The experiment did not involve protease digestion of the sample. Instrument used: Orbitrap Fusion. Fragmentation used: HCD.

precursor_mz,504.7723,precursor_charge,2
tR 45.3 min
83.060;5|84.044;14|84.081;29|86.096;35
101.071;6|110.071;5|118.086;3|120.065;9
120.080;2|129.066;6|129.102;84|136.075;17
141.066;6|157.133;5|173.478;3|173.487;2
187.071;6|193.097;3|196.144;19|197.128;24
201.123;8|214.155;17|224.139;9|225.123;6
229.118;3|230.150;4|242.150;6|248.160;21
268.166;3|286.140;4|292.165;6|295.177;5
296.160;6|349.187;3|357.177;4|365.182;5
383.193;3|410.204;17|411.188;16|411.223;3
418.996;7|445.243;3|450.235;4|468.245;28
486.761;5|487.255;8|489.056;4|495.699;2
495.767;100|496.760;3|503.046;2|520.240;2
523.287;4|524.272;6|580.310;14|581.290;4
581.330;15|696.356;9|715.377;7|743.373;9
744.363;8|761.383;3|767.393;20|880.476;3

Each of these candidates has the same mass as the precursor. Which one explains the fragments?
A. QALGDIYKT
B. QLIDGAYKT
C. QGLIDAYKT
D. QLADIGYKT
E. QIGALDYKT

Which one? D, QLADIGYKT. Matched ions (b and y): 7 for A, 8 for B, 6 for C, 11 for D and 8 for E.

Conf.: 0.99
Peak assignments: 84.044 -> Imm-Q-NH3; 84.081 -> Imm-K-NH3; 86.096 -> Imm-L/I; 101.071 -> a1; 120.065 -> y1; 136.075 -> Imm-Y; 187.071 -> int AD; 201.123 -> int DI-CO; 214.155 -> a2; 224.139 -> b2-H2O; 225.123 -> b2-NH3; 229.118 -> int DI; 230.150 -> y2-H2O; 242.150 -> b2; 248.160 -> y2; 286.140 -> int DIG; 292.165 -> int YK; 295.177 -> b3-H2O; 296.160 -> b3-NH3; 349.187 -> int GYK; 357.177 -> int ADIG; 410.204 -> b4-H2O; 411.188 -> b4-NH3; 411.223 -> y3; 445.243 -> b8^2; 450.235 -> y4-H2O; 468.245 -> y4; 495.767 -> precursor-H2O^2; 523.287 -> b5-H2O; 524.272 -> b5-NH3; 580.310 -> b6-H2O; 581.290 -> b6-NH3; 581.330 -> y5; 696.356 -> y6; 743.373 -> b7-H2O; 744.363 -> b7-NH3; 761.383 -> b7; 767.393 -> y7; 880.476 -> y8